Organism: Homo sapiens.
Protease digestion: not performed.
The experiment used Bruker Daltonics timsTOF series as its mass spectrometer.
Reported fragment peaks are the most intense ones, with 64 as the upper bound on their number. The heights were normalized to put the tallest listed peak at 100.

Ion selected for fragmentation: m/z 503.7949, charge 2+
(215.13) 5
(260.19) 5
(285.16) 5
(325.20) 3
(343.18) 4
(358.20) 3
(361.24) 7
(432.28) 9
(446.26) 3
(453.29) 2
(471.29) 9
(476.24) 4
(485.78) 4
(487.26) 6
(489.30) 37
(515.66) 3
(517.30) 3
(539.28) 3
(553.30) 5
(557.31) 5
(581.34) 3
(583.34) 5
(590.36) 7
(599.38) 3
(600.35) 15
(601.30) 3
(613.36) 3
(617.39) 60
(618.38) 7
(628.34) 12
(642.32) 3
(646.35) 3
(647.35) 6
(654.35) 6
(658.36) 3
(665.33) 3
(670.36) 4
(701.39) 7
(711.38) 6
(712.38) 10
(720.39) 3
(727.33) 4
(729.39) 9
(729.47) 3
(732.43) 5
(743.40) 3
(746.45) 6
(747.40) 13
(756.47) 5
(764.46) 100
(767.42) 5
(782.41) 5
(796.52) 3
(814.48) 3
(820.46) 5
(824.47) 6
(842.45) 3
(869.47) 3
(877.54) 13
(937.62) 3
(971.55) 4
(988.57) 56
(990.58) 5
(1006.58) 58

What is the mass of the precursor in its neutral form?
First m/z − 1.00728, then × 2: 1005.575 Da.

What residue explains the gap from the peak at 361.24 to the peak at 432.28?
The distance between the peaks is 71.04, which fits the residue mass of alanine (A), 71.04.

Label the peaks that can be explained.
- 764.46: y7
- 617.39: y6
- 1006.58: prec
- 489.30: y5
- 747.40: b7
- 877.54: y8
- 628.34: b6-H2O
- 471.29: y5-H2O
- 432.28: y4
- 729.39: b7-H2O
- 361.24: y3
- 746.45: y7-H2O
- 215.13: a2
- 557.31: b5-H2O
- 260.19: y2
- 358.20: int KGAT
- 646.35: b6
- 599.38: y6-H2O

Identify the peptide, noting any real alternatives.
ELFKGATLK
Certainty: 99%
Competing matches: n/a

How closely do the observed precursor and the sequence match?
A theoretical m/z of 503.8002 puts the error at -10.6 ppm.

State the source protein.
FK506-binding protein 15 (FKBP15, Q5T1M5), residues 1170 to 1178.